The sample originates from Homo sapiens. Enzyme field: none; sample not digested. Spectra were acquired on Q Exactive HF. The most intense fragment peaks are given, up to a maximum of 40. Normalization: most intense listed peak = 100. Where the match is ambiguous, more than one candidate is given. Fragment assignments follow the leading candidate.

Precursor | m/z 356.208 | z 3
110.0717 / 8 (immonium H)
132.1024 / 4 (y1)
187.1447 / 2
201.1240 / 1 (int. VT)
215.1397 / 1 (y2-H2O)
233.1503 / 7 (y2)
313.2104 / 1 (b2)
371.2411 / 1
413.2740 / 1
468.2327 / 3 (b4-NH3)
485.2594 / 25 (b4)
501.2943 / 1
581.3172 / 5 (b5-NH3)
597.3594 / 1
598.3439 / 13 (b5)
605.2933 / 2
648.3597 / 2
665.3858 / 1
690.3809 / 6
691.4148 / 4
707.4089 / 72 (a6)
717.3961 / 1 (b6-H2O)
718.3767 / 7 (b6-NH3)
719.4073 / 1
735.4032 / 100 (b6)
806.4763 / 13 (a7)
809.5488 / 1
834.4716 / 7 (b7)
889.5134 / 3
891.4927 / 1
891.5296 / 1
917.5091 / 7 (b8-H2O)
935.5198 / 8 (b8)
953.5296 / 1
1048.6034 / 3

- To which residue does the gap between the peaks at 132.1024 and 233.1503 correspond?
  It works out to 101.0479, which fits threonine (T) (residue mass 101.0477).

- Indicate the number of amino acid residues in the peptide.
  9 amino acid residues.

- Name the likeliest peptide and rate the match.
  {"RRGDLHVTL": "99%"}

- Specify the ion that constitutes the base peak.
  At m/z 735.4032: b6, corresponding to the first 6 residues (RRGDLH), charge 1+.

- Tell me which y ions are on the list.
  y1 and y2.

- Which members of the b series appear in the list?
  b2, b4, b5, b6, b7 and b8.